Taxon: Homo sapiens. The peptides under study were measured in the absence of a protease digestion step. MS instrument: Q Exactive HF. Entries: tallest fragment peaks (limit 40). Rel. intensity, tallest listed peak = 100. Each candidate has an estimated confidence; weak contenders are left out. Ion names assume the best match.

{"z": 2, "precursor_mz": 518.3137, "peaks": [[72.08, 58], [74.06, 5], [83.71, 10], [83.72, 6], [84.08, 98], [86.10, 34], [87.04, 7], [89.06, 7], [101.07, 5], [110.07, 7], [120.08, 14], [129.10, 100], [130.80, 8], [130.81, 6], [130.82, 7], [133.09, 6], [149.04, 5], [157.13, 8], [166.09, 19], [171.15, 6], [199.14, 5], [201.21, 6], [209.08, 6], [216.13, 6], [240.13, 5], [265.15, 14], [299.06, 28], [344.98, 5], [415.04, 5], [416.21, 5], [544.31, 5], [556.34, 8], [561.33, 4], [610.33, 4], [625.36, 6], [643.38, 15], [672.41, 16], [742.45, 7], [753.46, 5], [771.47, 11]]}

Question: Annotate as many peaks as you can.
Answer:
72.08  imm V
84.08  imm K-NH3
86.10  imm L/I
101.07  imm Q
120.08  imm F
166.09  y1
216.13  b2
265.15  y2
416.21  int SSIQ
544.31  b5
672.41  b6
753.46  b7-H2O
771.47  b7

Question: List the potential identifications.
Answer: KSSIQKVVF - 0.99

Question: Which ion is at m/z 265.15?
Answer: Identity of m/z 265.15: y2 - the last 2 residues (VF), charge 1+.

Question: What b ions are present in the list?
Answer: b2, b5, b6 and b7.